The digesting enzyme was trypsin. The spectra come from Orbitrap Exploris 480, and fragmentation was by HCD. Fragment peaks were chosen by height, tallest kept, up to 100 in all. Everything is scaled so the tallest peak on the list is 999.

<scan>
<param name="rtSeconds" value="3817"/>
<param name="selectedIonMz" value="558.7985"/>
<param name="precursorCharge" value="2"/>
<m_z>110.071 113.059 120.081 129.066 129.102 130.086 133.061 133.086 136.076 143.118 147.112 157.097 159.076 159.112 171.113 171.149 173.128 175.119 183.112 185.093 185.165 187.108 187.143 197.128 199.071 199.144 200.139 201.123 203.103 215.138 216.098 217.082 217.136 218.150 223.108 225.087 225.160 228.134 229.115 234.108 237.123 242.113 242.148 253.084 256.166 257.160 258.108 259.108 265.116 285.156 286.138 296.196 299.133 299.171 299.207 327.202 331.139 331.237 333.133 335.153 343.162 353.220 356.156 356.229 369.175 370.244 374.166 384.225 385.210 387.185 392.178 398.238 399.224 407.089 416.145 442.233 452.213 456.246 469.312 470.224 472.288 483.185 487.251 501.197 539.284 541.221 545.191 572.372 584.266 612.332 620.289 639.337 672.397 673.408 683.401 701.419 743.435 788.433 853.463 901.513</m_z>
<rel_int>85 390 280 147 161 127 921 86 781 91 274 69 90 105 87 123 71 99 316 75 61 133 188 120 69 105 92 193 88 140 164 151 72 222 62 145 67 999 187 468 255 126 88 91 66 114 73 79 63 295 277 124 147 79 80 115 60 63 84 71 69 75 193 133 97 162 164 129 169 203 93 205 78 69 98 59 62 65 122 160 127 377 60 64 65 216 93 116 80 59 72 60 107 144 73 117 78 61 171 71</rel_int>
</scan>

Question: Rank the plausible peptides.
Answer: GAVVGIDLGTTN
ID confidence: high

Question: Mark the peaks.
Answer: 133.061 [y_1 +N]; 234.108 [y_2 +T]; 335.153 [y_3 +T]; 392.178 [y_4 +G]; 620.289 [y_6 +DL]; 129.066 [b_2 +GA]; 228.134 [b_3 +V]; 327.202 [b_4 +V]; 384.225 [b_5 +G]; 612.332 [b_7 +ID]; 216.098 [y_2-H2O]; 217.082 [y_2-NH3]; 374.166 [y_4-H2O]; 487.251 [y_5-H2O]; 200.139 [a_3]; 299.207 [a_4]; 356.229 [a_5]; 256.166 [internal VVG]; 286.138 [internal GID]; 385.210 [internal VGID]; 387.185 [internal DLGT]; 399.224 [internal GIDL]

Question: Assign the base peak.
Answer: Peak m/z 228.134 -> b_3: the first 3 residues (GAV), charge 1+.

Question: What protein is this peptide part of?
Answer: Stress-70 protein, mitochondrial (HSPA9, P38646), residues 53 to 64.